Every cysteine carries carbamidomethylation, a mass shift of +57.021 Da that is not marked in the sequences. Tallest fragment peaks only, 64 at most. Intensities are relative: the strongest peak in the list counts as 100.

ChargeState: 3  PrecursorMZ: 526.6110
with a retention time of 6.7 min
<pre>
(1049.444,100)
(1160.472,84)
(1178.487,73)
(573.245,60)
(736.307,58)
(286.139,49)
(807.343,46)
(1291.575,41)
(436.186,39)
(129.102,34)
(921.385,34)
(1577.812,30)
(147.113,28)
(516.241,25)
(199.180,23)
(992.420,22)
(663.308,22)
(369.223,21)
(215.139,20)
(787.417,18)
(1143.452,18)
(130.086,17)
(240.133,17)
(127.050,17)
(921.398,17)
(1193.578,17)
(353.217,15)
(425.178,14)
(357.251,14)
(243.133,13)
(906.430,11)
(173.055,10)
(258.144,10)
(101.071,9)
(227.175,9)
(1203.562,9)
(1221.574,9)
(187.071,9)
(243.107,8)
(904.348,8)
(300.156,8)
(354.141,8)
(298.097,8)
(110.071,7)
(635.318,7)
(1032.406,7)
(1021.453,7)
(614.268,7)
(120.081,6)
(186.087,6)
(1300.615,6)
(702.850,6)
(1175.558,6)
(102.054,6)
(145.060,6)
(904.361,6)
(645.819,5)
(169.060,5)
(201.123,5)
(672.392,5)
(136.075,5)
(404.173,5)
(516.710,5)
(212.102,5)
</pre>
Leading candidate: RETEFKDDSLPIK 0.90
Mods: none; Elemental formula: C69H112N18O24; Calculated monoisotopic mass: 1576.8097 Da; Share of listed intensity explained: 23%; Backbone bonds with an ion: 7 of 12; Residues whose order the peaks leave open: R1-E4, S9-L10, P11-I12
Fragment matches: y1 (147.113); y3 (357.251); y6 (672.392); y7 (787.417); b4 (516.241); b5 (663.308); b7 (906.430); b8 (1021.453); b10 (1221.574); y1-18 (129.102); y1-17 (130.086); y12-17^2 (702.850); b10-18 (1203.562); b11-18 (1300.615); a5 (635.318); a10 (1193.578); precursor (1577.812); imm(E) (102.054); imm(F) (120.081)

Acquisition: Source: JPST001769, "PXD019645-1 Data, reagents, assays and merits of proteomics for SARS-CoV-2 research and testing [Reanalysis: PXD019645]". Enzyme used for proteolysis: trypsin. The data come from Orbitrap Fusion Lumos.